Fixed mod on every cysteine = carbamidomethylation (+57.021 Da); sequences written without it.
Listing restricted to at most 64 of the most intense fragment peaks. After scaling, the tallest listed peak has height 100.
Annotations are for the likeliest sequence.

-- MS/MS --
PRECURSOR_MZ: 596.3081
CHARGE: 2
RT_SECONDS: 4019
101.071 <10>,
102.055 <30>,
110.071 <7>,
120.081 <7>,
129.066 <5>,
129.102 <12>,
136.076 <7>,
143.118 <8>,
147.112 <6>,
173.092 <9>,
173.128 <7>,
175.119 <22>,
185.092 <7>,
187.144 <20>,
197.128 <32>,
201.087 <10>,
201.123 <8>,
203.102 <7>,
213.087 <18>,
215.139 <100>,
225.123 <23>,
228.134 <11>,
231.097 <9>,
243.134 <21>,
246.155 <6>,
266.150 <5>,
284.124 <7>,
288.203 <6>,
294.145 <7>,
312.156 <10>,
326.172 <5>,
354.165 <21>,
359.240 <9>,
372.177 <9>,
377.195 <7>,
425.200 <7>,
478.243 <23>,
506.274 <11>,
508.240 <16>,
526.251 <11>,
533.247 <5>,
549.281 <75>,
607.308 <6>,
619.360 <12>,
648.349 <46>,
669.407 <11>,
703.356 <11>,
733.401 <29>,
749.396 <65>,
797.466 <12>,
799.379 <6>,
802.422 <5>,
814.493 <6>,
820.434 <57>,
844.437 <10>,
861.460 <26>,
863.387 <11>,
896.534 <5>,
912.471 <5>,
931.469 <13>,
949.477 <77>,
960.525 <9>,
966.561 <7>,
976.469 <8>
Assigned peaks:
- y1, 175.119
- y2, 246.155
- y3, 377.195
- y4, 478.243
- y5, 549.281
- y6, 648.349
- y7, 749.396
- y8, 820.434
- y9, 949.477
- b2, 243.134
- b3, 372.177
- y8-H2O, 802.422
- y9-H2O, 931.469
- b2-H2O, 225.123
- b3-H2O, 354.165
- b4-H2O, 425.200
- b5-H2O, 526.251
- a1, 102.055
- a2, 215.139
- int(AT), 173.092
- int(TV-CO), 173.128
- int(EA), 201.087
- int(TV), 201.123
Proposed peptide: EIEATVATMAR
Assignment confidence: 0.99
PTMs: none
Elemental formula: C49H86N14O18S
Share of listed intensity explained: 61%
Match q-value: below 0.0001
Probable second peptide in the scan: ETVQNLM[Oxidation]ALR/2 at m/z 595.81, with b2 231.097, y2 288.203, y3 359.240, y4 506.274, y5 619.360, y6 733.401, y7 861.460, y8 960.525

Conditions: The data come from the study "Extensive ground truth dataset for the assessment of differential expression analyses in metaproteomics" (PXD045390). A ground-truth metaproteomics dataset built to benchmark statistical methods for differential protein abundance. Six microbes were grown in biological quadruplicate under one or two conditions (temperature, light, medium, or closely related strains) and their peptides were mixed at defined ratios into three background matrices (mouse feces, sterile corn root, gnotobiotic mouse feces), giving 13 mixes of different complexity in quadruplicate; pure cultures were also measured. The proteins underwent trypsin digestion. Precursors were fragmented using HCD; instrument: Orbitrap Exploris 480.